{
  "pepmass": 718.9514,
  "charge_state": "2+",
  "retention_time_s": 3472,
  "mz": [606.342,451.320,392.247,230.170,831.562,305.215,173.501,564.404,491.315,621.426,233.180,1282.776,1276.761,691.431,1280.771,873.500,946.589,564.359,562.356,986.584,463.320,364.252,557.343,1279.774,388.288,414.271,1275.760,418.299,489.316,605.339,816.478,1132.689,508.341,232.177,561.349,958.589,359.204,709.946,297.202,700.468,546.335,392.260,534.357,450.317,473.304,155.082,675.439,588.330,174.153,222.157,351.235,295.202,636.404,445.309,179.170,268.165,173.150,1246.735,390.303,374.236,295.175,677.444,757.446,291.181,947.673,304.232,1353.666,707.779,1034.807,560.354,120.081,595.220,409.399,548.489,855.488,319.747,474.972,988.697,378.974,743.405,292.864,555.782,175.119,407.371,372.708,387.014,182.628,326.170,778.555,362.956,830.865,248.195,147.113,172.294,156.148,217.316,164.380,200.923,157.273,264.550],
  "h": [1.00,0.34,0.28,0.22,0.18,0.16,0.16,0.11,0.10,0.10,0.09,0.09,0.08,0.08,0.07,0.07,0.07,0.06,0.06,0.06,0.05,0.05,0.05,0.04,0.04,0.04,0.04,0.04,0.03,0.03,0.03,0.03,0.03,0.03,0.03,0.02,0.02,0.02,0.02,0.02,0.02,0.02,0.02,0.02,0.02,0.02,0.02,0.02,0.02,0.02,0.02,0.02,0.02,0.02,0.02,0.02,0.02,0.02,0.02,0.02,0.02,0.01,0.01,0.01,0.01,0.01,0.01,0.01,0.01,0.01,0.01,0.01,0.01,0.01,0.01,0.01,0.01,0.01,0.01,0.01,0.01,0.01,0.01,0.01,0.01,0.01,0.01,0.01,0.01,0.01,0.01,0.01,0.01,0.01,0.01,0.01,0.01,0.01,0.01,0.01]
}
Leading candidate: (tmtpro)-SVDLPGLK(tmtpro), probability 0.98
PTMs: a TMTpro tag on the N-terminus and a TMTpro tag on K8
Calculated mass: 1435.8896 Da
Precursor mass error: -0.9 ppm
Backbone bonds with an ion: 6 of 7
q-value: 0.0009
Precursor neutral mass: 1435.888 Da
Marked peaks:
- 155.082: int PG
- 268.165: int LPG
- 305.215: tag ion
- 326.170: int DLP
- 364.252: a(1)
- 392.247: b(1)
- 451.320: y(1)
- 463.320: a(2)
- 473.304: b(2)-H2O
- 491.315: b(2)
- 564.404: y(2)
- 588.330: b(3)-H2O
- 606.342: b(3)
- 621.426: y(3)
- 700.468: y(4)-H2O
- 709.946: p-H2O(2+)
- 816.478: b(5)
- 831.562: y(5)
- 855.488: b(6)-H2O
- 873.500: b(6)
- 946.589: y(6)
- 958.589: a(7)
- 986.584: b(7)

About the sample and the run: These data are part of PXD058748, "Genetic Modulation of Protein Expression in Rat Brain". Taxonomy: Rattus norvegicus. Protease for the digest: trypsin. Instrument and fragmentation method: Orbitrap Fusion, HCD.